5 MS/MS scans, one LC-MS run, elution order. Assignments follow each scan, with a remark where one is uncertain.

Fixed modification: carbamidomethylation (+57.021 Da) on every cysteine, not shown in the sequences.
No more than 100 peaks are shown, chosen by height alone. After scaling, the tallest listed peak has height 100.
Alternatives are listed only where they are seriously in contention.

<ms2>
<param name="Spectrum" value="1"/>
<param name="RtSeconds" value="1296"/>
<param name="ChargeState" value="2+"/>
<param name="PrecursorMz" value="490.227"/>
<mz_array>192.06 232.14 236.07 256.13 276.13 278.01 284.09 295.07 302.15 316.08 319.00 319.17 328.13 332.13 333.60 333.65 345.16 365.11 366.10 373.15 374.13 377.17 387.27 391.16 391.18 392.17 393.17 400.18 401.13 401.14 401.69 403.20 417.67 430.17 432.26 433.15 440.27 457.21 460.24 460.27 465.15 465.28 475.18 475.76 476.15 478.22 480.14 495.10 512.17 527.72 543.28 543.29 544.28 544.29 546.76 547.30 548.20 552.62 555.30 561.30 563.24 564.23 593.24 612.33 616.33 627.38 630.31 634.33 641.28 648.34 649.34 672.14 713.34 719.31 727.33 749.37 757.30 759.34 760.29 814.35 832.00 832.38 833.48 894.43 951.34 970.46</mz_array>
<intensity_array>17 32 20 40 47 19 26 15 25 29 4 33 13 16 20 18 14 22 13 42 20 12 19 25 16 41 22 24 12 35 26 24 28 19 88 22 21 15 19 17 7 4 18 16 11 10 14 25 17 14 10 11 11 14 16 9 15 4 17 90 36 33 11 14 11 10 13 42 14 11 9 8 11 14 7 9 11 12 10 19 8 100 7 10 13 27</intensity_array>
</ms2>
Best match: FDSS[Dehydrated]EISGR
How sure: doubtful, 35%
Could also be: FDS[Dehydrated]SEISGR (doubtful, 30%); FD[Dehydrated]SSEISGR (doubtful, 20%)
Localization is not certain.
From protein: 2-polyprenyl-6-methoxyphenol hydroxylase (CCNA_00106, A0A0H3C4H9)
Position in protein: 108-116
Neutral mass: 978.439 Da
Assigned peaks for the leading candidate: y2 at 232.14, y3-NH3 at 302.15, y3 at 319.17, b3-H2O at 332.13, DSS[Dehydrated]E internal at 401.13, b4-H2O at 401.14, y4 at 432.26, y5-H2O at 543.29, y5-NH3 at 544.28, b5 at 548.20, y5 at 561.30, y6 at 630.31, y8 at 832.38

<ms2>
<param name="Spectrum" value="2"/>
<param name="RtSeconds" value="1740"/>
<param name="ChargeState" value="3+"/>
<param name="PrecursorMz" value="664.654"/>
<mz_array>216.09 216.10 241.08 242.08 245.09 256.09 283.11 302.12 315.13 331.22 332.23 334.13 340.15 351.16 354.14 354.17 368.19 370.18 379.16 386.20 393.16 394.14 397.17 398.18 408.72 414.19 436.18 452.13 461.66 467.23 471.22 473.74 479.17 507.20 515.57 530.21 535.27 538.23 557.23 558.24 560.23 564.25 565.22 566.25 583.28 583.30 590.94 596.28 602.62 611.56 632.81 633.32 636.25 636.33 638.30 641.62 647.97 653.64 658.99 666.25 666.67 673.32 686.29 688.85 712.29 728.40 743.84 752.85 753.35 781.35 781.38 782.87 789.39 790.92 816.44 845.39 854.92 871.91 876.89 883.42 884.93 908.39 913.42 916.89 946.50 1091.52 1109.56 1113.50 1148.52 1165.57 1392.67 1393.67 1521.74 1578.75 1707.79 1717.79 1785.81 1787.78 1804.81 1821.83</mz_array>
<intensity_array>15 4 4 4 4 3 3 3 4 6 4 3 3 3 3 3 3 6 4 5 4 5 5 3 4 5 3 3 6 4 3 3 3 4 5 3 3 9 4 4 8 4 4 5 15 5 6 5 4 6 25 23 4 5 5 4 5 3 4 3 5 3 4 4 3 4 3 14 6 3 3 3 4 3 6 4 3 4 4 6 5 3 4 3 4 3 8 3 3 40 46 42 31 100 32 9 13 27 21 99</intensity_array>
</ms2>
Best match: GLNEGQ[Deamidated]QVGYELEQDRR
How sure: doubtful, 35%
Could also be: GLNEGQQVGYELEQDRR selected as M+1 (doubtful, 25%); GLNEGQQ[Deamidated]VGYELEQDRR (doubtful, 25%); GLN[Deamidated]EGQQVGYELEQDRR (doubtful, 10%)
From protein: Cold shock protein (cspC, D9HP82)
Position in protein: 148-164
Neutral mass: 1990.940 Da
Assigned peaks for the leading candidate: GQ[Deamidated]Q internal at 315.13, y2 at 331.22, b4-NH3 at 397.17, y6++ at 408.72, b4 at 414.19, b5 at 471.22, y9++ at 583.28, y10++ at 632.81, p-NH3+++ at 658.99, y12-NH3++ at 752.85, y12-NH3++ 13C at 753.35, y13-NH3++ at 781.38, y6 at 816.44, y14-H2O++ at 845.39, y8-NH3 at 1091.52, y9-NH3 at 1148.52, y9 at 1165.57, y11 at 1392.67, y11 13C at 1393.67, y12 at 1521.74, y13 at 1578.75, y14 at 1707.79, y15-NH3 at 1804.81, y15 at 1821.83

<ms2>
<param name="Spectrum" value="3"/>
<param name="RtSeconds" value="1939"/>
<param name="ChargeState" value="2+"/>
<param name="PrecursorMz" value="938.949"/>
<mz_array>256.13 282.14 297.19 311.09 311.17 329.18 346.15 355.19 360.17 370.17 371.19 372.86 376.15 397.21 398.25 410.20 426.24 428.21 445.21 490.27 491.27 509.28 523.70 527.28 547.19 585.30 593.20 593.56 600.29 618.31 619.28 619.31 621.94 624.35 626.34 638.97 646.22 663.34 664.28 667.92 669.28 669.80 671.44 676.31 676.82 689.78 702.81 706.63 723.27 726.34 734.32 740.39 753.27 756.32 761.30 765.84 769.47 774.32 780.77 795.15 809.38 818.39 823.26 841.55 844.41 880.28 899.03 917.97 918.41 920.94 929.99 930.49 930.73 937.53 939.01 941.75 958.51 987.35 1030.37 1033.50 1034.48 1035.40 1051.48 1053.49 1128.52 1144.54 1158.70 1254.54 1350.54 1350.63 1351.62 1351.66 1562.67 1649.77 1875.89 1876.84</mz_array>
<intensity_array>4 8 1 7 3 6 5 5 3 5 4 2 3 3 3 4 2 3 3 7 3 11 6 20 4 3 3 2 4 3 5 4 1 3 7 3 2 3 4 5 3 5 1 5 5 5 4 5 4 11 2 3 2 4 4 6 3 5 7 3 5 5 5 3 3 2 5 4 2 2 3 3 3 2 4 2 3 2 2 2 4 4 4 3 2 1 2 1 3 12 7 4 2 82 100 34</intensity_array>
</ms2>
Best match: AGVPTTPGYLGEDQ[Deamidated]SVER
How sure: leaning, 65%
Could also be: something else (doubtful, 35%)
Neutral mass: 1875.883 Da
Assigned peaks: PTTP internal at 397.21, b5 at 426.24, y4 at 490.27, b6-H2O at 509.28, b6 at 527.28, y5 at 619.31, b7 at 624.35, b8-H2O at 663.34, y13++ at 726.34, b9 at 844.41, y9 at 1033.50, y12 at 1350.63, y12 13C at 1351.62, y15 at 1649.77

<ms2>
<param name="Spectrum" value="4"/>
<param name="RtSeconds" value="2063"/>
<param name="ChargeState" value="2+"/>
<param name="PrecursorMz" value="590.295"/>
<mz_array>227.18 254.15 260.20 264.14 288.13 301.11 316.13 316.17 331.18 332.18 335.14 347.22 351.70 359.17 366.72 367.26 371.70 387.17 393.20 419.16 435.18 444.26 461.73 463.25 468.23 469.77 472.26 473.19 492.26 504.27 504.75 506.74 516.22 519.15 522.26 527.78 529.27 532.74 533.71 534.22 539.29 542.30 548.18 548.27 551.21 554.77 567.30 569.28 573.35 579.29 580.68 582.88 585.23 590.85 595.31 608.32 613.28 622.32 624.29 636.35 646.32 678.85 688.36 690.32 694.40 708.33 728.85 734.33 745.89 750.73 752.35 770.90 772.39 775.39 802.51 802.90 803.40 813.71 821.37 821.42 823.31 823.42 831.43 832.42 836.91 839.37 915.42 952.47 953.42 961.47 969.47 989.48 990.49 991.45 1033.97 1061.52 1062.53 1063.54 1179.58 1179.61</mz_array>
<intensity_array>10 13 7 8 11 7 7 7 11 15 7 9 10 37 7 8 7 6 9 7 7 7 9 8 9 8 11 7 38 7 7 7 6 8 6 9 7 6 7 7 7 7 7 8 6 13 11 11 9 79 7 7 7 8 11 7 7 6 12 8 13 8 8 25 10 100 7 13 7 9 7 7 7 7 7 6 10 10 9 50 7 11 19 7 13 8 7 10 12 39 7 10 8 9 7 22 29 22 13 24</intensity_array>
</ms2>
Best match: AFS[Dehydrated]AIESVSMR
How sure: fairly confident, 85%
Could also be: something else (doubtful, 15%)
Monoisotopic mass: 1178.5754 Da
Explained intensity: 37%
From protein: HipB-family transcriptional regulator (CCNA_02755, A0A0H3CBD7)
Position in protein: 108-118
Neutral mass: 1178.575 Da
Assigned peaks: b3 at 288.13, a4 at 331.18, b4 at 359.17, y3 at 393.20, a5 at 444.26, b5 at 472.26, y4 at 492.26, y10++ at 554.77, y5 at 579.29, y6-H2O at 690.32, y6 at 708.33, y7-H2O at 803.40, y7 at 821.42, y9 at 961.47, p at 1179.58

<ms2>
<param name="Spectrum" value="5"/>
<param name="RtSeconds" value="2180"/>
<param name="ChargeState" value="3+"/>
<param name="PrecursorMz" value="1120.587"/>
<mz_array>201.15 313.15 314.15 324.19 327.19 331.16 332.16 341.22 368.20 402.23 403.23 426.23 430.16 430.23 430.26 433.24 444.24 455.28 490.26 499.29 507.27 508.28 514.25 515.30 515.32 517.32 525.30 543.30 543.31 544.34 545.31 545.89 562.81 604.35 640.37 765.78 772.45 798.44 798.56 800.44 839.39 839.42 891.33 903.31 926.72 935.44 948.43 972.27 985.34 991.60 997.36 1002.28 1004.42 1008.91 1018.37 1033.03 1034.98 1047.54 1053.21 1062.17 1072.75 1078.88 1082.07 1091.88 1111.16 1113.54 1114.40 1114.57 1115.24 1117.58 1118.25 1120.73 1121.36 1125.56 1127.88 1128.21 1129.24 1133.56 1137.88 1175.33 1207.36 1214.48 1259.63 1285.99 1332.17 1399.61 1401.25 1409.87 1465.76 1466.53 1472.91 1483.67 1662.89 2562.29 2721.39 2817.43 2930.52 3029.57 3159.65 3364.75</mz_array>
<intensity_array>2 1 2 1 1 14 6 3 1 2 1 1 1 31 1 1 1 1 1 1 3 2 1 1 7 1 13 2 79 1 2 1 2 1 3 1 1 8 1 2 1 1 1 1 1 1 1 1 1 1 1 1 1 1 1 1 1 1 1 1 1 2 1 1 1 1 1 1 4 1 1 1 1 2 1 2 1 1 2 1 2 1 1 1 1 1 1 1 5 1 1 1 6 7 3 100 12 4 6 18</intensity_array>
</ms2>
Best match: TTQVIPGTPATMVAEAEPAPATTRPATPAATPSR
How sure: tentative, 60%
Could also be: something else (tentative, 40%)
Neutral mass: 3358.739 Da
Assigned peaks: b3-H2O at 313.15, b3 at 331.16, QVI internal at 341.22, a4 at 402.23, b4 at 430.23, a5 at 515.32, b5-H2O at 525.30, b5 at 543.31, y11++ at 562.81, b6 at 640.37, b8 at 798.44, p-H2O+++ at 1114.57, y27++ at 1332.17, y30++ at 1465.76, y17 at 1662.89, y26 at 2562.29, y29 at 2817.43, y30 at 2930.52, y31 at 3029.57

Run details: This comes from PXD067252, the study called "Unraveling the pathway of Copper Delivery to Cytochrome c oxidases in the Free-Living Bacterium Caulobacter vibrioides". Material from Caulobacter vibrioides NA1000 was analysed. Peptides were produced with trypsin as the protease. The measurements were made on timsTOF Pro.